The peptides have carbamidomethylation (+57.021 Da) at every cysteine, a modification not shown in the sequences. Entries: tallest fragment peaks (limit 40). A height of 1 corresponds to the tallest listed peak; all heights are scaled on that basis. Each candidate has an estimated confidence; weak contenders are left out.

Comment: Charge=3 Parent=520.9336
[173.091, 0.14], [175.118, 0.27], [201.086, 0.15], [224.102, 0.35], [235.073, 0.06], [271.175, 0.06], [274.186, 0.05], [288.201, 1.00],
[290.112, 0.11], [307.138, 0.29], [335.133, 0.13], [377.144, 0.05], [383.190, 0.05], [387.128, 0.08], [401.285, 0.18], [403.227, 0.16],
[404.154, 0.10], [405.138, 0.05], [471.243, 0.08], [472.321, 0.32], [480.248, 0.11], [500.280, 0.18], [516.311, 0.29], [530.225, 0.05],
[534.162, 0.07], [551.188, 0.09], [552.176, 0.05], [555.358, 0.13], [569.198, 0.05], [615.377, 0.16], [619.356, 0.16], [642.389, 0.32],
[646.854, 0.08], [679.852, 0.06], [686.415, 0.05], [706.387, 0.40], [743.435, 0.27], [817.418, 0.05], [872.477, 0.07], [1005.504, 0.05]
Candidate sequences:
* AEIS(+27.99)M(+15.99)LEGAVLDIR, probability 30%
* (+27.99)-AEISM(+15.99)LEGAVLDIR, probability 10%
Measured neutral mass: 1559.779 Da
Explained peaks for the leading candidate:
ion	m/z
y1	175.12
y2	288.20
y3	403.23
y4	516.31
y5	615.38
y6	686.42
y7	743.44
y8	872.48
b2	201.09
y2-NH3	271.18
a2	173.09

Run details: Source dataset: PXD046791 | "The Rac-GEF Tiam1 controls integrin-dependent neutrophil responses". Sampled organism(s): Mus musculus. The study asks how the Rac-GEF Tiam1 controls neutrophil adhesion, migration and effector responses. Proteins binding nucleotide-free GST-Rac1-G15A were pulled down from fMLP-stimulated wild type and Tiam1 knockout mouse neutrophils and identified by mass spectrometry. The protease used was trypsin. MS2 spectra: HCD, acquired on Orbitrap Fusion Lumos.